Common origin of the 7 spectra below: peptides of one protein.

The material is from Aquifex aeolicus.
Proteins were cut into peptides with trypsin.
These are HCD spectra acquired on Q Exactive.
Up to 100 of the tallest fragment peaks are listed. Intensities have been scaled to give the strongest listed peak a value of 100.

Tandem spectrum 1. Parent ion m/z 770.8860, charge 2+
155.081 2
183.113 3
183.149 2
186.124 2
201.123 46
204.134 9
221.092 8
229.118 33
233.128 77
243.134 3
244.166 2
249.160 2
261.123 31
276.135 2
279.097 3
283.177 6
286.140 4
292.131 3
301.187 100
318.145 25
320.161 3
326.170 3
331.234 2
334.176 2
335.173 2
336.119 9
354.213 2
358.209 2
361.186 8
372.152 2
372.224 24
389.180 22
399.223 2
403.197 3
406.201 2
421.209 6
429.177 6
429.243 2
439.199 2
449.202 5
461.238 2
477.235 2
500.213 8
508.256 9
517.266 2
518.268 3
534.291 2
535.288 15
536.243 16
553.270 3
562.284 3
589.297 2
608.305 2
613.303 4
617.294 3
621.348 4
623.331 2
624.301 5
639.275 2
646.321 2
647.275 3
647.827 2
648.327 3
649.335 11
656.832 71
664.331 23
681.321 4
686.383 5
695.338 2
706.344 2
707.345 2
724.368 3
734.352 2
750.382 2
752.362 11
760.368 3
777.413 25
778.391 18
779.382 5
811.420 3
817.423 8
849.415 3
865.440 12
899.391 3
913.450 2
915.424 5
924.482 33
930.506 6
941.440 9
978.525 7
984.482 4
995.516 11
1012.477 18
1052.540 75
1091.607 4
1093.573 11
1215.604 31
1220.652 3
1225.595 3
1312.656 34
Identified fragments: [(204.134, "y2 +GK"), (301.187, "y3 +P"), (372.224, "y4 +A"), (535.288, "y5 +Y"), (664.331, "y6 +E"), (777.413, "y7 +I"), (924.482, "y8 +F"), (995.516, "y9 +A"), (1052.540, "y10 +G"), (1215.604, "y11 +Y"), (608.305, "y11^2"), (1312.656, "y12 +P"), (656.832, "y12^2"), (229.118, "b2 +VE"), (326.170, "b3 +P"), (617.294, "b6 +YGA"), (186.124, "y2-H2O"), (283.177, "y3-H2O"), (354.213, "y4-H2O"), (646.321, "y6-H2O"), (647.827, "y12-H2O^2"), (201.123, "a2"), (589.297, "a6"), (155.081, "int(PG)"), (221.092, "int(YG)"), (233.128, "int(PY-CO)"), (243.134, "int(IE)"), (261.123, "int(PY)"), (276.135, "int(GAF)"), (292.131, "int(YGA)"), (318.145, "int(PYG)"), (389.180, "int(PYGA)"), (439.199, "int(YGAF)"), (461.238, "int(AFIE)"), (477.235, "int(IEYA)"), (649.335, "int(PYGAFI)")]
Candidate peptides:
1) VEPYGAFIEYAPGK [0.99]
Likely co-fragmented peptide: YDGIYIMSVAANPK [z=2] - y2 244.166, b2 279.097, b3 336.119, y3 358.209, y4 429.243, b4 449.202, y7 686.383, y8 817.423, y9 930.506, y10 1093.573

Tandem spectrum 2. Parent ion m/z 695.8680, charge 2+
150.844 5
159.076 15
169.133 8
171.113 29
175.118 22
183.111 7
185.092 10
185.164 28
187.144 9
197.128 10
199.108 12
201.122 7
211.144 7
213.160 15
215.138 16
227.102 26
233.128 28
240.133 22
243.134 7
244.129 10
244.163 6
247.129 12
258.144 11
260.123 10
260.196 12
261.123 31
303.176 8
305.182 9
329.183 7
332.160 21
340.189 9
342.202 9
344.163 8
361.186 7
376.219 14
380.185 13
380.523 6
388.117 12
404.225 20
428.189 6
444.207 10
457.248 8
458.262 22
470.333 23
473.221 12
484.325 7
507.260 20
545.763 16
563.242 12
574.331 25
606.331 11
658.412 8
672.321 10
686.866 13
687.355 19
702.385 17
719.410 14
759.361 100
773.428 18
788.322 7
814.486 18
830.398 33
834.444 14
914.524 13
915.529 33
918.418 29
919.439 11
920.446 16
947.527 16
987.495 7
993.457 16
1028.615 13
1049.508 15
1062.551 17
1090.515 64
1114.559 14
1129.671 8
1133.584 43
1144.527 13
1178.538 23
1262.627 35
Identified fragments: [(305.182, "y3 +GTK"), (376.219, "y4 +A"), (507.260, "y5 +M"), (606.331, "y6 +V"), (719.410, "y7 +I"), (834.444, "y8 +D"), (947.527, "y9 +L"), (1062.551, "y10 +D"), (1133.584, "y11 +A"), (1262.627, "y12 +E"), (258.144, "b2 +KE"), (329.183, "b3 +A"), (444.207, "b4 +D"), (672.321, "b6 +LD"), (702.385, "y7-NH3"), (240.133, "b2-H2O"), (686.866, "p-H2O^2"), (687.355, "p-NH3^2"), (342.202, "int(LDI)")]
Candidate peptides:
1) KEADLDIVMAGTK [0.99]

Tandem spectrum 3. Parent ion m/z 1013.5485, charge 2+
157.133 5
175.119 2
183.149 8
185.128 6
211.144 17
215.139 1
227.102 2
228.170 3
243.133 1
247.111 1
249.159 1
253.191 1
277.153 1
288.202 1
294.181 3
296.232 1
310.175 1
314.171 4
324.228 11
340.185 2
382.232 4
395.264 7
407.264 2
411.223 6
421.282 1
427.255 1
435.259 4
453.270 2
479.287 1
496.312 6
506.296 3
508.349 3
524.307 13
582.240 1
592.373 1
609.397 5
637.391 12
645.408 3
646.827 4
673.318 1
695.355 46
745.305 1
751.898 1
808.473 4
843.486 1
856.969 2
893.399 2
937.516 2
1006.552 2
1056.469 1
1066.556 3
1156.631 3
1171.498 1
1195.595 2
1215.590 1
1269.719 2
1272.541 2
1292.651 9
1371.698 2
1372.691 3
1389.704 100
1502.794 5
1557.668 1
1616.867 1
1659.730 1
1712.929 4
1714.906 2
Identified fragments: [(175.119, "y1 +R"), (288.202, "y2 +I"), (645.408, "y5 +PFI"), (808.473, "y6 +Y"), (937.516, "y7 +E"), (1066.556, "y8 +E"), (1195.595, "y9 +E"), (1292.651, "y10 +P"), (646.827, "y10^2"), (1389.704, "y11 +P"), (695.355, "y11^2"), (1502.794, "y12 +L"), (751.898, "y12^2"), (1712.929, "y14 +PL"), (856.969, "y14^2"), (185.128, "b2 +AI"), (314.171, "b3 +E"), (411.223, "b4 +P"), (524.307, "b5 +L"), (637.391, "b6 +L"), (1371.698, "y11-H2O"), (506.296, "b5-H2O"), (157.133, "a2"), (496.312, "a5"), (609.397, "a6"), (183.149, "int(PL-CO)"), (211.144, "int(PL)"), (215.139, "int(IE-CO)"), (227.102, "int(EP)"), (243.133, "int(IE)"), (324.228, "int(PLL)"), (340.185, "int(IEP)"), (421.282, "int(PLLP)"), (453.270, "int(IEPL)"), (582.240, "int(PPEEE)"), (745.305, "int(PPEEEY)"), (1372.691, "y11-H2O+i")]
Candidate peptides:
1) AIEPLLPPEEEYPFIIR [0.99]
Likely co-fragmented peptide: YLNAQKPDLLIITGDLTDYGYYAEYK [z=3] - b2 277.153, y2 310.175, y5 673.318, y7 893.399, y8 1056.469, b10 1156.631, y9 1171.498, b11 1269.719, y10 1272.541, y13 1557.668

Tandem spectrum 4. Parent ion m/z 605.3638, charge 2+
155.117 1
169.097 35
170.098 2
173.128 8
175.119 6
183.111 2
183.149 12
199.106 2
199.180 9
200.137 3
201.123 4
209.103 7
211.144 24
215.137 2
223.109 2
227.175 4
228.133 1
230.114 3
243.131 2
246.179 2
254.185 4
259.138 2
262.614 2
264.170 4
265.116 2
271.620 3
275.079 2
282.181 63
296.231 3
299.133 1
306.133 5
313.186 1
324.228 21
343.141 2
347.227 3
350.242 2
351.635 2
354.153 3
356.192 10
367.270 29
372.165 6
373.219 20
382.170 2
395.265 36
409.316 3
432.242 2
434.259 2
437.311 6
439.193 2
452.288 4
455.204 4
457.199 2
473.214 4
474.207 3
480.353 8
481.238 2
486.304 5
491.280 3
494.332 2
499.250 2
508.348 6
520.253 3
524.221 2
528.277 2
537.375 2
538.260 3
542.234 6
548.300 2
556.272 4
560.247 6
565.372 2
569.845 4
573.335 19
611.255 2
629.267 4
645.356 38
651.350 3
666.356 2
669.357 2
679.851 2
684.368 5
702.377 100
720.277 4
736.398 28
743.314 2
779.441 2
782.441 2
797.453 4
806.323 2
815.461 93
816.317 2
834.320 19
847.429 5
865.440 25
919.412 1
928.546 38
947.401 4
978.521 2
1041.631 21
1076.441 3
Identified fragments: [(246.179, "y2 +VK"), (347.227, "y3 +T"), (434.259, "y4 +S"), (491.280, "y5 +G"), (548.300, "y6 +G"), (645.356, "y7 +P"), (702.377, "y8 +G"), (815.461, "y9 +I"), (928.546, "y10 +I"), (1041.631, "y11 +L"), (569.845, "y12^2 +P"), (169.097, "b2 +AP"), (282.181, "b3 +L"), (395.265, "b4 +I"), (508.348, "b5 +I"), (565.372, "b6 +G"), (684.368, "y8-H2O"), (797.453, "y9-H2O"), (264.170, "b3-H2O"), (254.185, "a3"), (367.270, "a4"), (480.353, "a5"), (537.375, "a6"), (173.128, "int(TV-CO)"), (183.111, "int(TV-H2O)"), (183.149, "int(PL-CO)"), (199.180, "int(LI-CO)"), (201.123, "int(TV)"), (211.144, "int(PL)"), (227.175, "int(LI)"), (299.133, "int(PGGS)"), (324.228, "int(PLI)"), (437.311, "int(PLII)"), (494.332, "int(PLIIG)"), (499.250, "int(PGGSTV)"), (170.098, "b2+i")]
Candidate peptides:
1) APLIIGPGGSTVK [0.99]

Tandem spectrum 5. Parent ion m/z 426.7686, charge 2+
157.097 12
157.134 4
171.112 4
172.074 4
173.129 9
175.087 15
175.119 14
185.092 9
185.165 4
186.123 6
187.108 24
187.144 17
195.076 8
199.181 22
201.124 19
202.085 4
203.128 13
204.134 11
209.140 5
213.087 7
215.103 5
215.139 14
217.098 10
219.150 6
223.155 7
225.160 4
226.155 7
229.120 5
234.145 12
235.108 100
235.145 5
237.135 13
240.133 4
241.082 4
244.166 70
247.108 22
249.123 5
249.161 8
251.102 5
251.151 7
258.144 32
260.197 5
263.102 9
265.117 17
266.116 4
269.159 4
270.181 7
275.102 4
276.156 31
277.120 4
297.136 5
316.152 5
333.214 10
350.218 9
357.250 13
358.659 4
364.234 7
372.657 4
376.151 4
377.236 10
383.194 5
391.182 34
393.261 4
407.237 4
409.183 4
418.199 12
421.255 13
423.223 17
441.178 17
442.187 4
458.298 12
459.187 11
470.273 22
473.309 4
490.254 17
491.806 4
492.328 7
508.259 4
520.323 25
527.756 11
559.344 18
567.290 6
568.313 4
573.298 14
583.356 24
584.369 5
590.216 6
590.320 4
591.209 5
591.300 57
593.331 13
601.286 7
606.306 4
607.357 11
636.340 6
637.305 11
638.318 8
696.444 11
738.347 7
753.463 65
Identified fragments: [(234.145, "y2 +SK"), (333.214, "y3 +V"), (470.273, "y4 +H"), (583.356, "y5 +L"), (696.444, "y6 +L"), (753.463, "y7 +G"), (377.236, "y7^2"), (157.097, "b2 +VG"), (270.181, "b3 +L"), (520.323, "b5 +LH"), (492.328, "a5")]
Candidate peptides:
1) VGLLHVSK [0.99]

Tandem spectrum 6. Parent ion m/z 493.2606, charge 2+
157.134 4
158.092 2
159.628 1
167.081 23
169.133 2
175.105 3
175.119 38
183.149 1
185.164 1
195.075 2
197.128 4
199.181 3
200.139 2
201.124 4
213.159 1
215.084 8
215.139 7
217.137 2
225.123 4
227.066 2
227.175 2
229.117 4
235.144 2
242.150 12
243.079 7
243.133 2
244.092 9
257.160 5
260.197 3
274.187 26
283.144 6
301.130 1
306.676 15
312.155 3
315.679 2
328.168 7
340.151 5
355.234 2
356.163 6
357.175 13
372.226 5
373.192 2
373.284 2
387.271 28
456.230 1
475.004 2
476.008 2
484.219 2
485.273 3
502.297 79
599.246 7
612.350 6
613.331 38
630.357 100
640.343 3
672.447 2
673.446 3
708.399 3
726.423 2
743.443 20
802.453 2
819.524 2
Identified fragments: [(175.119, "y1 +R"), (274.187, "y2 +V"), (387.271, "y3 +I"), (502.297, "y4 +D"), (630.357, "y5 +Q"), (315.679, "y5^2"), (743.443, "y6 +I"), (372.226, "y6^2"), (243.079, "b2 +[-17.0265]-QM"), (356.163, "b3 +I"), (484.219, "b4 +Q"), (599.246, "b5 +D"), (158.092, "y1-NH3"), (257.160, "y2-NH3"), (485.273, "y4-NH3"), (612.350, "y5-H2O"), (613.331, "y5-NH3"), (306.676, "y5-H2O^2"), (726.423, "y6-NH3"), (215.084, "a2"), (328.168, "a3"), (456.230, "a4"), (185.164, "int(IV-CO)"), (201.124, "int(DI-CO)"), (213.159, "int(IV)"), (229.117, "int(DI)"), (242.150, "int(IQ)"), (244.092, "int(QD)"), (357.175, "int(IQD)"), (373.192, "int(MIQ)")]
Candidate peptides:
1) [-17.0265]-QMIQDIVR [0.99]

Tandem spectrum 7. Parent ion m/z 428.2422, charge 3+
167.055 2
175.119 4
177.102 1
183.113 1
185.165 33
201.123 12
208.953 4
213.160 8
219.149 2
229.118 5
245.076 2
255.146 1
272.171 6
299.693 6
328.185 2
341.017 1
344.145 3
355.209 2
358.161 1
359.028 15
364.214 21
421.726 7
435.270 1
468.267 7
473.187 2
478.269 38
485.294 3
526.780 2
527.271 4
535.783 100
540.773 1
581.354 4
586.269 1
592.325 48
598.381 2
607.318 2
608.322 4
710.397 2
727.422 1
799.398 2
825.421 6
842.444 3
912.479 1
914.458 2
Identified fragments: [(175.119, "y1 +R"), (272.171, "y2 +P"), (485.294, "y4 +GR"), (598.381, "y5 +L"), (299.693, "y5^2"), (727.422, "y6 +E"), (364.214, "y6^2"), (842.444, "y7 +D"), (421.726, "y7^2"), (478.269, "y8^2 +L"), (535.783, "y9^2 +D"), (592.325, "y10^2 +L"), (213.160, "b2 +VL"), (328.185, "b3 +D"), (255.146, "y2-NH3"), (468.267, "y4-NH3"), (581.354, "y5-NH3"), (710.397, "y6-NH3"), (355.209, "y6-H2O^2"), (825.421, "y7-NH3"), (526.780, "y9-H2O^2"), (527.271, "y9-NH3^2"), (185.165, "a2"), (201.123, "int(LD-CO)"), (229.118, "int(LD)"), (245.076, "int(DE)"), (344.145, "int(DLD)"), (358.161, "int(LDE)"), (473.187, "int(DLDE)")]
Candidate peptides:
1) VLDLDELGRPR [0.99]

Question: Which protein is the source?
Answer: Polyribonucleotide nucleotidyltransferase (pnp, O66593).

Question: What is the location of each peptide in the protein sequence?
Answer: KEADLDIVMAGTK (171-183), AIEPLLPPEEEYPFIIR (409-425), APLIIGPGGSTVK (566-578), QMIQDIVR (611-618), VLDLDELGRPR (676-686), VEPYGAFIEYAPGK (717-730), VGLLHVSK (731-738).

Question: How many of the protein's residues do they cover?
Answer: 84 of its 775 residues (11%).